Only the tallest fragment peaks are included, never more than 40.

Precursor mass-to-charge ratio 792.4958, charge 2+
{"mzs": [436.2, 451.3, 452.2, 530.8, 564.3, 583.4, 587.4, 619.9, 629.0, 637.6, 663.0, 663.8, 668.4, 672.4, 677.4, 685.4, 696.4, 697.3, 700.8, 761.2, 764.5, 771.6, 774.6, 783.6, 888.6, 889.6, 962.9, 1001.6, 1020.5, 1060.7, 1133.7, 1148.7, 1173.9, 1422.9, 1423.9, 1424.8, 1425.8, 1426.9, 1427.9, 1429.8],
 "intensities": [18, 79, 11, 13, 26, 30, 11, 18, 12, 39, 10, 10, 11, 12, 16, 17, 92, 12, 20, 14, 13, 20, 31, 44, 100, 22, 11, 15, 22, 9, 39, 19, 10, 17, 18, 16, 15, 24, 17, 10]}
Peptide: (tmtpro)-MFLPQVIK(tmtpro)
P(correct): 0.99
Next best: none found
Molecular formula: C63[13C]14H128N12[15N]4O16S
Monoisotopic mass: 1582.9766 Da
Matched intensity: 57%
Backbone bonds with an ion: 5 of 7
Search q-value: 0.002
Protein match: Methionine synthase (MTR, Q99707)
Annotated peaks: y1 451.3; y2 564.3; y5 888.6; y6 1001.6; y7 1148.7; b1 436.2; b2 583.4; b3 696.4; b6 1020.5; b7 1133.7; a3 668.4; precursor-H2O++ 783.6; y1 isotope 452.2; b3 isotope 697.3; y5 isotope 889.6

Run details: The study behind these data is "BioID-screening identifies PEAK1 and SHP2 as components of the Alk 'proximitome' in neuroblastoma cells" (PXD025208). The sample comes from Homo sapiens. Experimental condition: strain: neuroblastoma cell line expressing inducible ALK-BirA*; material: cells; extract: streptavidin pull-down of biotinylated proteins. Enzyme used for proteolysis: trypsin. Note that the data were acquired on Orbitrap Fusion Lumos with CID fragmentation. MS2 resolution: low (0.5 m/z tolerance).